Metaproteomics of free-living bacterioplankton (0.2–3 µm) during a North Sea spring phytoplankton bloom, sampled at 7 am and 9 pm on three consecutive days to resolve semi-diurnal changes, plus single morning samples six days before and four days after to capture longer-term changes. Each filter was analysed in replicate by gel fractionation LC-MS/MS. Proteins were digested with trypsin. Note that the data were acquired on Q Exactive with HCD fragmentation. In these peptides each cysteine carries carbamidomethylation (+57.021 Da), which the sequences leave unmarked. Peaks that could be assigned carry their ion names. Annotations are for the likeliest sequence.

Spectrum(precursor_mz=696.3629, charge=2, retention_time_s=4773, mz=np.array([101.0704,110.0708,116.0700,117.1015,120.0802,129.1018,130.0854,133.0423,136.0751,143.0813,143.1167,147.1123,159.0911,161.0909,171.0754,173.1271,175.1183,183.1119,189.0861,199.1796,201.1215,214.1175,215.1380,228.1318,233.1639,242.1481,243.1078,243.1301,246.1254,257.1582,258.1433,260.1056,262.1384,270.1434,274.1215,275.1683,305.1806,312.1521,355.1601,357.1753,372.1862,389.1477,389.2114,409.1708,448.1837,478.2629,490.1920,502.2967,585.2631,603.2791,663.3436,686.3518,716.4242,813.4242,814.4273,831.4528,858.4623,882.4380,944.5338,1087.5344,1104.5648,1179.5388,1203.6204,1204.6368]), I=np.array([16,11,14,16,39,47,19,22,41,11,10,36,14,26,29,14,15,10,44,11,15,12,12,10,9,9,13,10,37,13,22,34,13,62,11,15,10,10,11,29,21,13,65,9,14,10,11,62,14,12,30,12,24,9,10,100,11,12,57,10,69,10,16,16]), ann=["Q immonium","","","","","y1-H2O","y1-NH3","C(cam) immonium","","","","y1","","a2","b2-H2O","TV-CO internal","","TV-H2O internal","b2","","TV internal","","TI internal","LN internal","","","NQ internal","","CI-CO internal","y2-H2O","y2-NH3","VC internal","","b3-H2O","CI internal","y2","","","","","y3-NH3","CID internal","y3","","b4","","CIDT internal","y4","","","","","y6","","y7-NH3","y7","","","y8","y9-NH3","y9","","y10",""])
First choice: STVCIDTILNQK
Conf.: 99%
Close rivals: none
Formula: C58H102N16O21S | Intensity explained: 69% | Measured neutral mass: 1390.711 Da | Order not shown by the fragments: S1-T2, T7-I8